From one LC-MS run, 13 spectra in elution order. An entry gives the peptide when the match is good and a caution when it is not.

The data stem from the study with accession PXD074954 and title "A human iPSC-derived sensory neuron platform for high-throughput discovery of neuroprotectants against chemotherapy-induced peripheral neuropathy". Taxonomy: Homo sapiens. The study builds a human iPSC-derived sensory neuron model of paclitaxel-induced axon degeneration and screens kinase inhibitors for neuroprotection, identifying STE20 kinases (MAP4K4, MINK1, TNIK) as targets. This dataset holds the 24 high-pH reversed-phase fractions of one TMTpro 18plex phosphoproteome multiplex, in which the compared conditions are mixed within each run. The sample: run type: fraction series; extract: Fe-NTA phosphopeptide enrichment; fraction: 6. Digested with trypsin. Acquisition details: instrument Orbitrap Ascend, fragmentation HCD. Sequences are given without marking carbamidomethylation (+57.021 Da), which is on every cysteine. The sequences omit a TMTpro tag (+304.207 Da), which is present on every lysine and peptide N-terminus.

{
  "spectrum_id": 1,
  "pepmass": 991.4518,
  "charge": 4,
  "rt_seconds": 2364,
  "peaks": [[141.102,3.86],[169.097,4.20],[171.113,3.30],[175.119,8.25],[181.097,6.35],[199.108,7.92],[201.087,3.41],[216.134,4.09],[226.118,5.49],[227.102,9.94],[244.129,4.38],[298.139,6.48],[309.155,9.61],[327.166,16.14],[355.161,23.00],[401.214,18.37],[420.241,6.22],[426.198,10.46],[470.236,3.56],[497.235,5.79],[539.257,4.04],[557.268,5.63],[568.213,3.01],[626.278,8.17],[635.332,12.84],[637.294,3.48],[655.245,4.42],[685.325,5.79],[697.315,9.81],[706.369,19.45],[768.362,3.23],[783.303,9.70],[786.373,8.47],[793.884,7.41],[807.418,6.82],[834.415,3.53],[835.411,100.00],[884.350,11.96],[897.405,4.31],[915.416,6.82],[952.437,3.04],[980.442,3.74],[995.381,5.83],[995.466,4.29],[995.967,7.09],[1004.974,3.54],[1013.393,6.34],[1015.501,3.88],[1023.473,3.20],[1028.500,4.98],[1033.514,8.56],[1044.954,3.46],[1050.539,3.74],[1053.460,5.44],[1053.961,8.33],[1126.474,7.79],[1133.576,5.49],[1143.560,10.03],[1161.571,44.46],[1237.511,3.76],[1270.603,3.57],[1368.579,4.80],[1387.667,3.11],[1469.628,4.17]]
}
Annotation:
175.119 y1
401.214 y3
568.213 y4
655.245 y5
783.303 y7
884.350 y8
1013.393 y9
1126.474 y10
1368.579 y12
1469.628 y13
1053.460 y20 2+
420.241 b1
635.332 b3
706.369 b4
835.411 b5
1033.514 b7
1161.571 b8
1387.667 b10
470.236 y4-H3PO4
557.268 y5-H3PO4
685.325 y7-H3PO4
786.373 y8-H3PO4
915.416 y9-H3PO4
995.381 y9-H2O
1028.500 y10-H3PO4
1237.511 y11-NH3
1270.603 y12-H3PO4
1044.954 y20-NH3 2+
1015.501 b7-H2O
1143.560 b8-H2O
807.418 a5
1133.576 a8
141.102 internal AP-CO
169.097 internal AP
171.113 internal PT-CO
181.097 internal PT-H2O
199.108 internal PT
201.087 internal AE
226.118 internal QP
227.102 internal EP
298.139 internal AEP
309.155 internal PTQ-H2O
327.166 internal PTQ
355.161 internal QPE
426.198 internal QAEP
497.235 internal PEQAA
626.278 internal PEQAAE
1053.961 y20 2+ isotope
Suggested sequence: DSQAEPTQPEQAAEAPAEGGPQTNQLETGASS(ph)PER
Confidence in the match: firm, 98%
Calculated mass: 3961.7775 Da
Explained intensity: 87%
Backbone bonds with an ion: 18 of 34
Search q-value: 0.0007
Species: Homo sapiens

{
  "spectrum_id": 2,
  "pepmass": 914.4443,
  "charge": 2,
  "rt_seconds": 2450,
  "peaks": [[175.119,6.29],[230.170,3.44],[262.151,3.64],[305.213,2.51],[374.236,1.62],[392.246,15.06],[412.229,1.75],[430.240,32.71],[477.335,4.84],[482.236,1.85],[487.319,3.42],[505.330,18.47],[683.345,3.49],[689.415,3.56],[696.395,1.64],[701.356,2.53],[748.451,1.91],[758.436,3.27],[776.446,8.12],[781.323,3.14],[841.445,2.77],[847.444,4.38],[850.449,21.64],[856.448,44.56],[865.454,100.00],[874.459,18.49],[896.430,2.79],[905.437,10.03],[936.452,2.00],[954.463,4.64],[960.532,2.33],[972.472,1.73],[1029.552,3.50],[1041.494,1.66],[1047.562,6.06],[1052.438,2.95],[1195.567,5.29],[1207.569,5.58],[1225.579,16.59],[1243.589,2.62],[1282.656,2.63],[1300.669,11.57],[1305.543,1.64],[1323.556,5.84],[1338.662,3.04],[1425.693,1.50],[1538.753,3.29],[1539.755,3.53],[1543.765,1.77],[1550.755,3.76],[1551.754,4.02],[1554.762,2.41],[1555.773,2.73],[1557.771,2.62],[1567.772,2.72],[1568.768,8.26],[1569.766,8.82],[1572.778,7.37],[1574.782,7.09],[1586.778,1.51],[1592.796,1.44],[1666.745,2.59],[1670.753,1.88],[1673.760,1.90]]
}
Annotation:
175.119 y1
262.151 y2
430.240 y4
781.323 y7
1052.438 y10
1323.556 y13
392.246 b1
505.330 b2
689.415 b4
776.446 b5
960.532 b7
1047.562 b8
412.229 y4-H2O
683.345 y7-H3PO4
954.463 y10-H3PO4
1041.494 y11-H3PO4
1225.579 y13-H3PO4
1305.543 y13-H2O
1338.662 y14-H3PO4
487.319 b2-H2O
758.436 b5-H2O
1029.552 b8-H2O
1300.669 b11-H3PO4
477.335 a2
748.451 a5
865.454 precursor-H3PO4 2+
905.437 precursor-H2O 2+
305.213 whole tag
Suggested sequence: SLPSSPSSPSS(ph)PASR
Confidence in the match: good, 90%
Lower-ranked matches: SLPSSPSSPS(ph)SPASR - speculative, 5%
Same sequence; the site is what is uncertain.
Calculated mass: 1826.8736 Da
Explained intensity: 59%
Backbone bonds with an ion: 9 of 14
Species: Homo sapiens

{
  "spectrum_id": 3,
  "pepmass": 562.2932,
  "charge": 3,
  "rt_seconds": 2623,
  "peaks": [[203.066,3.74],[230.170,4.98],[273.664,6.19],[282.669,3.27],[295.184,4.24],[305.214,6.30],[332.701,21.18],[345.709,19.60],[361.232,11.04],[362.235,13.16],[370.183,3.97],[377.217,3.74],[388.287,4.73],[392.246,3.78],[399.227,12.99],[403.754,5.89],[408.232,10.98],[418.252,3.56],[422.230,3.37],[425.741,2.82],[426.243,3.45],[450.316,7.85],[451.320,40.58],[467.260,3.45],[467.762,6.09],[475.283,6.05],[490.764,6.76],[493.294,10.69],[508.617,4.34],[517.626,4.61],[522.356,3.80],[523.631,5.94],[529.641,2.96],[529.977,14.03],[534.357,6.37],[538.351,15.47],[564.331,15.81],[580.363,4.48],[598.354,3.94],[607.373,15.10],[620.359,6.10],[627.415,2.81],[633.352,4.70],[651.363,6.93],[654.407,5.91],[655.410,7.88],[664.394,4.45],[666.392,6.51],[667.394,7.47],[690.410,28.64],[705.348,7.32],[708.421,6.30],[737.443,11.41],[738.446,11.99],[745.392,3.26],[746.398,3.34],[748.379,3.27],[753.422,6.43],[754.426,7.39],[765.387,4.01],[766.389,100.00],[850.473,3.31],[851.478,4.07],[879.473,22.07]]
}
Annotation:
451.320 y1
538.351 y2
705.348 y3
392.246 b1
493.294 b2
564.331 b3
651.363 b4
766.389 b5
879.473 b6
607.373 y3-H3PO4
708.421 y4-H3PO4
475.283 b2-H2O
633.352 b4-H2O
748.379 b5-H2O
851.478 a6
203.066 internal SD
305.214 whole tag
Suggested sequence: STASDLTS(ph)SK
Confidence in the match: good, 95%
Calculated mass: 1683.8577 Da
Explained intensity: 45%
Backbone bonds with an ion: 9 of 9
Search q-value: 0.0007
Species: Homo sapiens

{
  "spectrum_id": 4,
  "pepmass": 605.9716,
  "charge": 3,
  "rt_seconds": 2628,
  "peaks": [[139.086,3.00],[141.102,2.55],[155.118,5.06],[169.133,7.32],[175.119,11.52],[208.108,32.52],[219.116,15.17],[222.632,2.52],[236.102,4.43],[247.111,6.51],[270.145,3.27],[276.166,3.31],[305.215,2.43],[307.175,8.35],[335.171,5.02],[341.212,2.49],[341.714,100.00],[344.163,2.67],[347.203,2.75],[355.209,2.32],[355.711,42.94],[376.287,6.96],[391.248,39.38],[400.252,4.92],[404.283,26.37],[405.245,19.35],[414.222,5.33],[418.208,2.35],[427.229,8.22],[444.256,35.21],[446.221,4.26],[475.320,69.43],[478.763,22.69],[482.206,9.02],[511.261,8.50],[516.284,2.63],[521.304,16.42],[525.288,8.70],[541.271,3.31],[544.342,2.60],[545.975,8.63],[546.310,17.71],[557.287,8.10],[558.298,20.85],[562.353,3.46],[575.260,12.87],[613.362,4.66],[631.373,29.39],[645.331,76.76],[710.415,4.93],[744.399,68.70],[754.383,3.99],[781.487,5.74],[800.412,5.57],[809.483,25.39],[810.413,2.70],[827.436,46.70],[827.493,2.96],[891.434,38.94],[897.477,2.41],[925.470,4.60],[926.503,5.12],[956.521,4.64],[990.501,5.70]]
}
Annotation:
175.119 y1
276.166 y2
347.203 y3
444.256 y4
222.632 y4 2+
558.298 y5
645.331 y6
744.399 y7
891.434 y8
446.221 y8 2+
990.501 y9
404.283 b1
475.320 b2
562.353 b3
925.470 b6
427.229 y4-NH3
541.271 y5-NH3
827.436 y8-CH4SO
414.222 y8-CH4SO 2+
926.503 y9-CH4SO
544.342 b3-H2O
631.373 b4-H3PO4
827.493 b6-H3PO4
376.287 a1
897.477 a6
219.116 internal VM(ox)-CO
247.111 internal VM(ox)
270.145 internal PAT
344.163 internal PVM(ox)
305.215 whole tag
Suggested sequence: VASS(ph)PVM(ox)VSNPATR
Confidence in the match: firm, 98%
Calculated mass: 1814.8922 Da
Explained intensity: 53%
Backbone bonds with an ion: 12 of 13
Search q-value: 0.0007
Species: Homo sapiens

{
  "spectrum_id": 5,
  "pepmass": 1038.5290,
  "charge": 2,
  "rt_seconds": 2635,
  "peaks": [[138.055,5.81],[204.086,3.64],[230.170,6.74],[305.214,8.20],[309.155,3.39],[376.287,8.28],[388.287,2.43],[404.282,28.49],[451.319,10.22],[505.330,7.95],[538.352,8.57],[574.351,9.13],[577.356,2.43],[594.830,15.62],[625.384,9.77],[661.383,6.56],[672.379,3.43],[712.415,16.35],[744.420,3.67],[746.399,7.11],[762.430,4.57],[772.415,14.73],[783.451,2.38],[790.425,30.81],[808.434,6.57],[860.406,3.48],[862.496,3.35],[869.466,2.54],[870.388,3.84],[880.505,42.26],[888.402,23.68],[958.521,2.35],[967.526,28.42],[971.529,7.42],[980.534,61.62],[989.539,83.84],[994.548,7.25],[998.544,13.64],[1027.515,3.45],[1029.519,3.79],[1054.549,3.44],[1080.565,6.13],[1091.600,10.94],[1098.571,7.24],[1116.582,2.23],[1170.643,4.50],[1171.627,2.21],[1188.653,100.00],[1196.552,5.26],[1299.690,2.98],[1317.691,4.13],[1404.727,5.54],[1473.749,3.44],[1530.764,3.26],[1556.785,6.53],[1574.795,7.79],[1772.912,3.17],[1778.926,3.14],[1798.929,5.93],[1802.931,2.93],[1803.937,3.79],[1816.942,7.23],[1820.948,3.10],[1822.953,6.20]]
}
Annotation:
451.319 y1
538.352 y2
625.384 y3
712.415 y4
783.451 y5
880.505 y6
994.548 y7
1091.600 y8
1188.653 y9
594.830 y9 2+
1317.691 y10
1404.727 y11
404.282 b1
505.330 b2
888.402 b5
1196.552 b8
862.496 y6-H2O
1170.643 y9-H2O
1171.627 y9-NH3
1299.690 y10-H2O
1473.749 y12-H3PO4
1574.795 y13-H3PO4
574.351 b3-H3PO4
661.383 b4-H3PO4
790.425 b5-H3PO4
870.388 b5-H2O
1098.571 b8-H3PO4
376.287 a1
860.406 a5
989.539 precursor-H3PO4 2+
1029.519 precursor-H2O 2+
309.155 internal PPN
305.214 whole tag
Suggested sequence: VTS(ph)SEPPNPASSSK
Confidence in the match: good, 95%
Calculated mass: 2075.0433 Da
Explained intensity: 67%
Backbone bonds with an ion: 13 of 13
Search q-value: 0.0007
Species: Homo sapiens

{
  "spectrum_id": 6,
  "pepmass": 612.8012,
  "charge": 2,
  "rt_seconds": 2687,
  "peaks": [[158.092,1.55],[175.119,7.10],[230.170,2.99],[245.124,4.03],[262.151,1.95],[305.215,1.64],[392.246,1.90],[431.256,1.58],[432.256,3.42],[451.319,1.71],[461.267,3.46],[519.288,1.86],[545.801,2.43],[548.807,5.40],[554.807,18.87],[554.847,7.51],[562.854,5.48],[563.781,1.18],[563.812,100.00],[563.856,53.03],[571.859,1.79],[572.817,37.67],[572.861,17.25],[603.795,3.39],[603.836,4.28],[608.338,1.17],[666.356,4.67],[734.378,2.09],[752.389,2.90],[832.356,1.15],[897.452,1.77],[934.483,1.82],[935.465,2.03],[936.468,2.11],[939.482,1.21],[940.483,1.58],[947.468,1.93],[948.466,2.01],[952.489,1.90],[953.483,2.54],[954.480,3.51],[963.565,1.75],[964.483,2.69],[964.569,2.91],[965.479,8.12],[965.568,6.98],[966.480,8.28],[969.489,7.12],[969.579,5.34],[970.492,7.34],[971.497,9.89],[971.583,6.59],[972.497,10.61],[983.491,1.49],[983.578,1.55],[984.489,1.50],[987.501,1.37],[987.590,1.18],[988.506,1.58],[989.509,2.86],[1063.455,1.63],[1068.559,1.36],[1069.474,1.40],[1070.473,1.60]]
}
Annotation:
175.119 y1
262.151 y2
432.256 y4
519.288 y5
666.356 y6
392.246 b1
158.092 y1-NH3
245.124 y2-NH3
461.267 b2-H3PO4
608.338 b3-H3PO4
752.389 b5-H3PO4
832.356 b5-H2O
563.812 precursor-H3PO4 2+
603.795 precursor-H2O 2+
305.215 whole tag
Suggested sequence: SS(ph)FSGISR
Confidence in the match: good, 95%
Lower-ranked matches: S(ph)SFSGISR - speculative, 5%
Same sequence; the site is what is uncertain.
Calculated mass: 1223.5872 Da
Explained intensity: 33%
Backbone bonds with an ion: 6 of 7
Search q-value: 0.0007
Species: Homo sapiens

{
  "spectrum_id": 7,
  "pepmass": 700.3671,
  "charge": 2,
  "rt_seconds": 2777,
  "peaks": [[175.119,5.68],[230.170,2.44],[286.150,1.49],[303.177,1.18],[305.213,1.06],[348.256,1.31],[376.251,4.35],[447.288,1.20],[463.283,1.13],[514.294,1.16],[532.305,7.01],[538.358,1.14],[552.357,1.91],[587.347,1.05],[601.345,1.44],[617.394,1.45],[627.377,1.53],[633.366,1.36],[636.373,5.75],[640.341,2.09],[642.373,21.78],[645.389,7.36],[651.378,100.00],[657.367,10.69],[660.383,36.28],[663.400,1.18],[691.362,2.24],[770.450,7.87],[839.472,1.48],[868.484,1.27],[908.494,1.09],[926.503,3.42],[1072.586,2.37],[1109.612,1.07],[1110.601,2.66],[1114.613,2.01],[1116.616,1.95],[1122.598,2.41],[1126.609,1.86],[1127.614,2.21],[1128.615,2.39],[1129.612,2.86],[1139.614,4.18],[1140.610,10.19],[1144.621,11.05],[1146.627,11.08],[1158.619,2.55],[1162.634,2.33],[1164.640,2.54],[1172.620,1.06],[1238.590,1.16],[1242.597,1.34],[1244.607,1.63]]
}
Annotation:
175.119 y1
303.177 y2
657.367 y6
770.450 y7
376.251 b1
463.283 b2
286.150 y2-NH3
640.341 y6-NH3
839.472 y8-H3PO4
926.503 y9-H3PO4
532.305 b3-H3PO4
645.389 b4-H3PO4
348.256 a1
651.378 precursor-H3PO4 2+
691.362 precursor-H2O 2+
305.213 whole tag
Suggested sequence: ASS(ph)LPGSLQR
Confidence in the match: firm, 98%
Calculated mass: 1398.7193 Da
Explained intensity: 51%
Backbone bonds with an ion: 6 of 9
Species: Homo sapiens

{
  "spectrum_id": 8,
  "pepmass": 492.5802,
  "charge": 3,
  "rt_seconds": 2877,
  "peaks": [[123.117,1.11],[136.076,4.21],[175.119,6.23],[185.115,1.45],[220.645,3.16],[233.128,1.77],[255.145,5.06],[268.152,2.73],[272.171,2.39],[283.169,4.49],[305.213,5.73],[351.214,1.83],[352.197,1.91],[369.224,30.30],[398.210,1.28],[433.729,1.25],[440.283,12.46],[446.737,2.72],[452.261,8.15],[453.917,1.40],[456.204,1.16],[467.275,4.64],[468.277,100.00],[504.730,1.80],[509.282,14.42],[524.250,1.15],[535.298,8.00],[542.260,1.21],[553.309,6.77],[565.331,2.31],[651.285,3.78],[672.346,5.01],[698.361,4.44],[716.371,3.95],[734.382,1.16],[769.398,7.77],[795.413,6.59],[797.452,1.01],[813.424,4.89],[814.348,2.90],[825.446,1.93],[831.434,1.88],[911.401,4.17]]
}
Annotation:
175.119 y1
272.171 y2
369.224 y3
185.115 y3 2+
651.285 y5
814.348 y6
911.401 y7
456.204 y7 2+
504.730 y8 2+
468.277 b1
565.331 b2
825.446 b4
255.145 y2-NH3
351.214 y3-H2O
352.197 y3-NH3
452.261 y4-H3PO4
553.309 y5-H3PO4
716.371 y6-H3PO4
813.424 y7-H3PO4
440.283 a1
797.452 a4
136.076 Imm-Y
305.213 whole tag
Suggested sequence: YPPYTT(ph)PPR
Confidence in the match: good, 95%
Calculated mass: 1474.7182 Da
Explained intensity: 74%
Backbone bonds with an ion: 7 of 8
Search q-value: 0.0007
Species: Homo sapiens

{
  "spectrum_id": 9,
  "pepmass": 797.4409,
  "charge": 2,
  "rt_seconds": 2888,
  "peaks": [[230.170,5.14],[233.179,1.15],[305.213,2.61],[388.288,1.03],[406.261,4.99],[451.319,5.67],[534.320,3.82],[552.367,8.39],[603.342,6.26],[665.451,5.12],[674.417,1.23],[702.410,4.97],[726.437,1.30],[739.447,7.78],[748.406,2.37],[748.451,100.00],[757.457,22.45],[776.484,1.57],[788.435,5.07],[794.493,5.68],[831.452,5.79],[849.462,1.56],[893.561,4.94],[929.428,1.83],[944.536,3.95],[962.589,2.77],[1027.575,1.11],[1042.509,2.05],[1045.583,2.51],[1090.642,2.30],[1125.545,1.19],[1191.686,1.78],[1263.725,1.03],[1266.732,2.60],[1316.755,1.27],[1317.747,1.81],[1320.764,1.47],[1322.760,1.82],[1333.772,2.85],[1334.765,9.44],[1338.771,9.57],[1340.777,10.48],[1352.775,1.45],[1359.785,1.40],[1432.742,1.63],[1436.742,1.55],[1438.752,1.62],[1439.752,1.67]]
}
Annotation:
451.319 y1
552.367 y2
665.451 y3
794.493 y4
893.561 y5
406.261 b1
534.320 b2
929.428 b5
1042.509 b6
776.484 y4-H2O
962.589 y6-H3PO4
1090.642 y7-H3PO4
603.342 b3-H3PO4
702.410 b4-H3PO4
831.452 b5-H3PO4
944.536 b6-H3PO4
1045.583 b7-H3PO4
1125.545 b7-H2O
748.451 precursor-H3PO4 2+
788.435 precursor-H2O 2+
305.213 whole tag
Suggested sequence: TQS(ph)VEITK
Confidence in the match: firm, 99%
Calculated mass: 1592.8672 Da
Explained intensity: 65%
Backbone bonds with an ion: 7 of 7
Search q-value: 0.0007
Species: Homo sapiens

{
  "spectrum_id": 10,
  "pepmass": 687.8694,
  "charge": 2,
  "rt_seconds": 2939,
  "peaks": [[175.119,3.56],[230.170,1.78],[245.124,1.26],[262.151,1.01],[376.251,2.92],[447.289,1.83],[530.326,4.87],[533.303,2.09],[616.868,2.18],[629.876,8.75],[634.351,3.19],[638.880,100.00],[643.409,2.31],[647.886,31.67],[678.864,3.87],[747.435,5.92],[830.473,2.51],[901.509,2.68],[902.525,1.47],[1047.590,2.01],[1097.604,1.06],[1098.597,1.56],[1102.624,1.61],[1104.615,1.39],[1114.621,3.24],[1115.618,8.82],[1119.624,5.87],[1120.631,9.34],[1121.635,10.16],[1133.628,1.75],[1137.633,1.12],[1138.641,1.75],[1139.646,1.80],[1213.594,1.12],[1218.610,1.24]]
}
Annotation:
175.119 y1
262.151 y2
533.303 y5
634.351 y6
747.435 y7
376.251 b1
447.289 b2
245.124 y2-NH3
830.473 y8-H3PO4
901.509 y9-H3PO4
530.326 b3-H3PO4
643.409 b4-H3PO4
902.525 b7-H3PO4
638.880 precursor-H3PO4 2+
678.864 precursor-H2O 2+
Suggested sequence: AAT(ph)ITGTLSR
Confidence in the match: firm, 99%
Calculated mass: 1373.7240 Da
Explained intensity: 59%
Backbone bonds with an ion: 7 of 9
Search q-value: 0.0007
Species: Homo sapiens

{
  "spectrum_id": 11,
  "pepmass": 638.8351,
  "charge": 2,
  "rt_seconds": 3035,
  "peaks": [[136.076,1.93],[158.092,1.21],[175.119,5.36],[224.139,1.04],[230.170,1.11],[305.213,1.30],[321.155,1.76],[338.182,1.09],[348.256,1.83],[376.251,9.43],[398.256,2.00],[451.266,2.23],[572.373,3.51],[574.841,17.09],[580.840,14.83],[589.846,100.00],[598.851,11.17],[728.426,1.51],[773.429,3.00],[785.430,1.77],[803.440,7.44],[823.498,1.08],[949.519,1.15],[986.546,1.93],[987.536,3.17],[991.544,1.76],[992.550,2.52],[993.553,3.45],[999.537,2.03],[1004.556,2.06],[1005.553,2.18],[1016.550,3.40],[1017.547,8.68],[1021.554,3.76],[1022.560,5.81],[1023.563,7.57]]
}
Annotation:
175.119 y1
338.182 y2
451.266 y3
376.251 b1
572.373 b3
158.092 y1-NH3
321.155 y2-NH3
803.440 y7-H3PO4
728.426 b5-H3PO4
348.256 a1
589.846 precursor-H3PO4 2+
136.076 Imm-Y
305.213 whole tag
Suggested sequence: APVSS(ph)LYR
Confidence in the match: tentative, 50%
Lower-ranked matches: APVS(ph)SLYR - tentative, 45%
Same sequence; the site is what is uncertain.
Species: Homo sapiens

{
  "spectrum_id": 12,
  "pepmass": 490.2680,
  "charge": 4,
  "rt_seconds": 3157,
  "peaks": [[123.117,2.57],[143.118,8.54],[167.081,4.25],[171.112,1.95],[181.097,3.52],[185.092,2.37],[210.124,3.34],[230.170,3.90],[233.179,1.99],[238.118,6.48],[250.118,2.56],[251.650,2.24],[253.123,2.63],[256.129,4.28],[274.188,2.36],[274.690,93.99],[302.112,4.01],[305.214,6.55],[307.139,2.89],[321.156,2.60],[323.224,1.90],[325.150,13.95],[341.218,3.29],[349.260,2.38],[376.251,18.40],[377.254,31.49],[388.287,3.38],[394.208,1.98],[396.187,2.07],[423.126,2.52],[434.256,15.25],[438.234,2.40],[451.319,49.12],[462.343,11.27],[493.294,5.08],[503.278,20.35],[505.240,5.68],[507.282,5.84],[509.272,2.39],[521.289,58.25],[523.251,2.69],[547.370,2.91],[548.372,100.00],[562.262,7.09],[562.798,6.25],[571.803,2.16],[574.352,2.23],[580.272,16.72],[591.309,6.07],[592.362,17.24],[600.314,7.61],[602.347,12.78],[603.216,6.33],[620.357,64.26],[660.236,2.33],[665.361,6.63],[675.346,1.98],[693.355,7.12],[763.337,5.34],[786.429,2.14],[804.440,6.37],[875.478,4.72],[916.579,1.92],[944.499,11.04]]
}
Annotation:
451.319 y1
548.372 y2
274.690 y2 2+
916.579 y6
434.256 b1
521.289 b2
620.357 b3
804.440 b5
875.478 b6
503.278 b2-H2O
602.347 b3-H2O
786.429 b5-H2O
944.499 b7-H3PO4
493.294 a2
592.362 a3
143.118 internal GI-CO
167.081 internal PS-H2O
171.112 internal GI
185.092 internal PS
238.118 internal PSA-H2O
256.129 internal PSA
423.126 internal PSAS(ph)
305.214 whole tag
Suggested sequence: ESVPSAS(ph)PTGIPK
Confidence in the match: firm, 98%
Calculated mass: 1957.0419 Da
Explained intensity: 69%
Backbone bonds with an ion: 8 of 12
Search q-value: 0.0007
Species: Homo sapiens

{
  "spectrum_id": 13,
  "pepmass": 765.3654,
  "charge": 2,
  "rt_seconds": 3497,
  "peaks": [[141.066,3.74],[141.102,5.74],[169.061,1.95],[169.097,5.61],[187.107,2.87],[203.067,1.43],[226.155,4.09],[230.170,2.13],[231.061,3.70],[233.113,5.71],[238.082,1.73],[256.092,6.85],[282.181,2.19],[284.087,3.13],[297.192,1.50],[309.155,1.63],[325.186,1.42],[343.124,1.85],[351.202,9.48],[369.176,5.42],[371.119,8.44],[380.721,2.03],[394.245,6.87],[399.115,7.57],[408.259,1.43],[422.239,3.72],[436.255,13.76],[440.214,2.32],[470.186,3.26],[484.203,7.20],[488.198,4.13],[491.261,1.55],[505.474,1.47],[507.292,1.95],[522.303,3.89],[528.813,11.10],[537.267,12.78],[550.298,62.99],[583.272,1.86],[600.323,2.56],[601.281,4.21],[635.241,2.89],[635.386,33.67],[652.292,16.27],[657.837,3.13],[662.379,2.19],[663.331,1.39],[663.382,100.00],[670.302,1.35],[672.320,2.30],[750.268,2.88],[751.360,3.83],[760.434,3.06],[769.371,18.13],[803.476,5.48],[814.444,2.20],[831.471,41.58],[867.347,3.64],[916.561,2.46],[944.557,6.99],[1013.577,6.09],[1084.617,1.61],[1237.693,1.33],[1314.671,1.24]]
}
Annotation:
233.113 y2
867.347 y8
436.255 b1
550.298 b2
663.382 b3
760.434 b4
831.471 b5
944.557 b6
488.198 y5-H3PO4
601.281 y6-H3PO4
672.320 y7-H3PO4
769.371 y8-H3PO4
814.444 b5-NH3
1013.577 b7-H3PO4
1084.617 b8-H3PO4
1314.671 b10-H3PO4
408.259 a1
522.303 a2
635.386 a3
803.476 a5
916.561 a6
141.102 internal PA-CO
169.097 internal PA
203.067 internal DD-CO
231.061 internal DD
282.181 internal IPA
325.186 internal NIP
635.241 internal PALS(ph)AD
Suggested sequence: MNIPALS(ph)ADDV
Confidence in the match: firm, 99%
Calculated mass: 1528.7169 Da
Explained intensity: 69%
Backbone bonds with an ion: 7 of 10
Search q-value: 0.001
Species: Homo sapiens